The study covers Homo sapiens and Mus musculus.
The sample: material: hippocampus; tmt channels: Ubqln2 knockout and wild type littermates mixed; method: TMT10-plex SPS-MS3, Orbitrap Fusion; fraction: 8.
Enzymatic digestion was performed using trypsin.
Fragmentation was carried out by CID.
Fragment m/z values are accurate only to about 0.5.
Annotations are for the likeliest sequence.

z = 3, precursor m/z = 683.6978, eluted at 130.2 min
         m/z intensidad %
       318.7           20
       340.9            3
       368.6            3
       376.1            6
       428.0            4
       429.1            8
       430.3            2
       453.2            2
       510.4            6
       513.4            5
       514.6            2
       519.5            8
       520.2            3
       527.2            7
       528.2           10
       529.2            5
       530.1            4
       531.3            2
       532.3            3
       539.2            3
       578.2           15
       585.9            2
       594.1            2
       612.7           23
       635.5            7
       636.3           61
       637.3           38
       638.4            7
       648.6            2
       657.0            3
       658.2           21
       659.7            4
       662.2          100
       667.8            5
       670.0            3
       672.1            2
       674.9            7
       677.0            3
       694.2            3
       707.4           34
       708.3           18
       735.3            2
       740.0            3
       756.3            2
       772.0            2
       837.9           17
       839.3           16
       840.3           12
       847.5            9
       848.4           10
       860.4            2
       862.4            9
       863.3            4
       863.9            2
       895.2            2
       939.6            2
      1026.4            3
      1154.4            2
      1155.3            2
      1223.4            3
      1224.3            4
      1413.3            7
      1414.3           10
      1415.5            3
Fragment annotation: 376.1 [y1+ +K(tmt)], 539.2 [y2+ +Y], 636.3 [y3+ +P], 318.7 [y3++], 735.3 [y4+ +V], 862.4 [b5+], 1154.4 [b7+ +YE], 578.2 [b7++], 707.4 [b9++ +C(cam)V], 658.2 [y8++ or b8++], 863.3 [b5+ iso1], 1155.3 [b7+ iso1]
Candidate: (tmt)-YLEVQYEC(cam)VPYK(tmt), probability 99%
Modifications: a TMT 6/10/11-plex tag on the N-terminus, carbamidomethylation on C8 and a TMT 6/10/11-plex tag on K12 | Molecular formula: C90[13C]8H147N17[15N]2O26S | Theoretical neutral mass: 2048.0694 Da | Precursor error: +1.0 ppm | Explained intensity: 30% | Bond coverage: 6 of 11 | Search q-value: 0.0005